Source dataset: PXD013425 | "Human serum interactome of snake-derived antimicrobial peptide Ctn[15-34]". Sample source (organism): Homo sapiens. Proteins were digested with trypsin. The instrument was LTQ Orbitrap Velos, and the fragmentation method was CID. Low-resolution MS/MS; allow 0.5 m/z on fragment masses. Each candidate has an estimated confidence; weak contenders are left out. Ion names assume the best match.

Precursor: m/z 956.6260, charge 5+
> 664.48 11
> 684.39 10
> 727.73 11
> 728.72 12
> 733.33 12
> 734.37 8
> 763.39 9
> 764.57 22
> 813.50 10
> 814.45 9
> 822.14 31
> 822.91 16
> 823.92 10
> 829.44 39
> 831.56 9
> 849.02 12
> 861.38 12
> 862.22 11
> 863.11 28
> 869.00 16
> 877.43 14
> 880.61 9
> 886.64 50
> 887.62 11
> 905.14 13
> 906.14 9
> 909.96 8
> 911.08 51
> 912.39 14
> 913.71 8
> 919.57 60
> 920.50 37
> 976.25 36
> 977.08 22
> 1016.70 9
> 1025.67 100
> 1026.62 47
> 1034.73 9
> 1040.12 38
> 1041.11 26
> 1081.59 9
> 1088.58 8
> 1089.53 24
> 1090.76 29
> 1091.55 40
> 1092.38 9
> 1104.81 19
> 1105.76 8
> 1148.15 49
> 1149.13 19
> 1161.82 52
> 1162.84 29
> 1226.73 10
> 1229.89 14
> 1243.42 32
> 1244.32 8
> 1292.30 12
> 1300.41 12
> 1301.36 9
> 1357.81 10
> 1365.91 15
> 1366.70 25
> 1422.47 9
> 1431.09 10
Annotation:
y5	733.33
y9	1089.53
y10 +H	1226.73
y11++ +T	664.48
y13++ +AE	764.57
y14++ +D	822.14
y15++ +E	886.64
y17++ +FM	1025.67
y19++ +NM	1148.15
y20++ +Y	1229.89
b14++	863.11
b16++ +LL	976.25
b17++ +Q	1040.12
b18++ +E	1104.81
b19++ +N	1161.82
b20++ +Y	1243.42
b20+++	829.44
b21++ +N	1300.41
b22++ +M	1365.91
b22+++	911.08
y7 or b15++	919.57
Call: TVNQHAC[Carbamidomethyl]LYWNSHLLLQENYNMFMEDAETHGIGEHNFC[Carbamidomethyl]R
Probability correct: 90%
Other possibilities: none
Molecular formula: C207H300N60O64S4
Monoisotopic mass: 4778.0948 Da
Mass error: -0.2 ppm
Explained intensity: 53%
Bonds covered: 15 of 38
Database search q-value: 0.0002
From protein: Factor VII-activating protease (HABP2, Q14520)
Protein positions: 209-247
Protein's organism: Homo sapiens
Stretches of unproven order: T1-L14, F23-M24, A27-E28, G31-E34, H35-R39